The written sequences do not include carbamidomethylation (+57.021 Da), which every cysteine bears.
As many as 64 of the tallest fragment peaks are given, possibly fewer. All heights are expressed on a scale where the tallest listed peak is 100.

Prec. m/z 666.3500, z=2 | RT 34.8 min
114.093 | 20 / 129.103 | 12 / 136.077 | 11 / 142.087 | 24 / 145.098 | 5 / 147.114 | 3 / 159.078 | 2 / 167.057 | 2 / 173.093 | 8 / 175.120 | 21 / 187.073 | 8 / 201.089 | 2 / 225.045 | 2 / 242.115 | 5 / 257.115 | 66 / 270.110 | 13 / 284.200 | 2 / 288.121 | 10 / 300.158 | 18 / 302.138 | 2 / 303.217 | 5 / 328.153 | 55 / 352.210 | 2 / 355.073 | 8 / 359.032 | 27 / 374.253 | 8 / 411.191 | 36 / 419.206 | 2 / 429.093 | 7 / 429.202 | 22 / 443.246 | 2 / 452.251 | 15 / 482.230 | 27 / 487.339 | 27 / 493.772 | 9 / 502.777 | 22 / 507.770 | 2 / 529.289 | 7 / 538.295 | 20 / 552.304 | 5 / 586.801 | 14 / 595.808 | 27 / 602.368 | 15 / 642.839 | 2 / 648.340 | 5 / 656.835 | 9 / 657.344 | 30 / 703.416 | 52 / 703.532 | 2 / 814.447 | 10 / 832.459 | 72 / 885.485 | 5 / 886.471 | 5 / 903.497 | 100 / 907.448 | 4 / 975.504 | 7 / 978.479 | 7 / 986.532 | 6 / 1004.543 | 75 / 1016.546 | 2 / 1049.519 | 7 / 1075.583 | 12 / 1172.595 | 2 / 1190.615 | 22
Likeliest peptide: [Acetyl]-VDATAETDLAKR (confidence 0.99)
PTMs: acetylation on the N-terminus | Elemental formula: C55H94N16O22 | Calculated monoisotopic mass: 1330.6729 Da | Error: +9.4 ppm | Bonds covered: 11 of 11 | Protein: Protein disulfide-isomerase A4 (PDIA4, P13667) | Species: Homo sapiens
Marked peaks: 114.09: a1, 142.09: b1, 145.10: int. AT-28, 159.08: int. DA-28, 173.09: int. AT, 175.12: y1, 187.07: int. DA, 201.09: int. AE, 257.12: b2, 270.11: int. DAT-18, 288.12: int. DAT, 300.16: a3, 302.14: int. TAE, 303.22: y2, 328.15: b3, 352.21: y6^2+, 374.25: y3, 411.19: b4-18, 429.20: b4, 443.25: y8-18^2+, 452.25: y8^2+, 482.23: b5-18, 487.34: y4, 493.77: y9-18^2+, 502.78: y9^2+, 529.29: y10-18^2+, 538.30: y10^2+, 586.80: y11-18^2+, 595.81: y11^2+, 602.37: y5, 657.34: precursor-18^2+, 703.42: y6, 814.45: y7-18, 832.46: y7, 885.49: y8-18, 886.47: y8-17, 903.50: y8, 986.53: y9-18, 1004.54: y9, 1075.58: y10, 1172.60: y11-18, 1190.62: y11

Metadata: The sample analysed here came from Homo sapiens. Enzyme used for proteolysis: trypsin. The data were collected using HCD fragmentation.